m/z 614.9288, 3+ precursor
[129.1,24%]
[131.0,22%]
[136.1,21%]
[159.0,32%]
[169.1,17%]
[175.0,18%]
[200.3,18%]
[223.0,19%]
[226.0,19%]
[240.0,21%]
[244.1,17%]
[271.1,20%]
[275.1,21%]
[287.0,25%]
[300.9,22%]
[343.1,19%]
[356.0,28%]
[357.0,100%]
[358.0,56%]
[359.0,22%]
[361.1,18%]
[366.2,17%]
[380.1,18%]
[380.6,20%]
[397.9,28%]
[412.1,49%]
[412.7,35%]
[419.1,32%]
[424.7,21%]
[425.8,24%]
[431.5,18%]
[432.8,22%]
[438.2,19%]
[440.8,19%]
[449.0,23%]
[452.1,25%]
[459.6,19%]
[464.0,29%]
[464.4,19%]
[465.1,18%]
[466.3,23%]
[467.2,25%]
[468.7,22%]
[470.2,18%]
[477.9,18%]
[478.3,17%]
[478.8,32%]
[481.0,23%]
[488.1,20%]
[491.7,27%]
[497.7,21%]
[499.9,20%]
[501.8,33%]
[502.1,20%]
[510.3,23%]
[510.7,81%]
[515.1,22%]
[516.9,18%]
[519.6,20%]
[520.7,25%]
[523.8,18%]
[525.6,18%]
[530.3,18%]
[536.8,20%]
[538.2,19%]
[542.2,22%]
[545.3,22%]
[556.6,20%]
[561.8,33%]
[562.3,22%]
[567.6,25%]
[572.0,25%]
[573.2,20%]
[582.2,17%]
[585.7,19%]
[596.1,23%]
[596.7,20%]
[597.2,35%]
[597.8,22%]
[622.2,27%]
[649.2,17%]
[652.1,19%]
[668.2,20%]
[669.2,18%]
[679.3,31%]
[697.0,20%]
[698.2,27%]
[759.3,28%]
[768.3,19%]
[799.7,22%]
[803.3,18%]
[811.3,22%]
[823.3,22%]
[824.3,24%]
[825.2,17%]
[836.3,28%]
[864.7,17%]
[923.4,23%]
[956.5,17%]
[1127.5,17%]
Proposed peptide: TGSDQYGDPVHNSM[Oxidation]YR
Assignment confidence: firm, 99%
Calculated mass: 1841.7639 Da
Precursor error: +0.4 ppm
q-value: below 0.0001
Organism: Trichodesmium erythraeum
Order not fixed by the main ion series: T1-G2, S3-D4, Q5-D8, P9-V10, H11-Y15
Labelled peaks: 131.0 a2, 136.1 imm Y, 159.0 b2, 175.0 y1, 343.1 b4-H2O, 361.1 b4, 412.7 b8++, 467.2 y3-H2O, 510.3 y8++, 823.3 y6, 824.3 b8

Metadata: This one is from Trichodesmium erythraeum IMS101. Conditions of this sample: strain: IMS101. The protease used was trypsin. The instrument used was Orbitrap Fusion. Fragment tolerance: 0.5 m/z.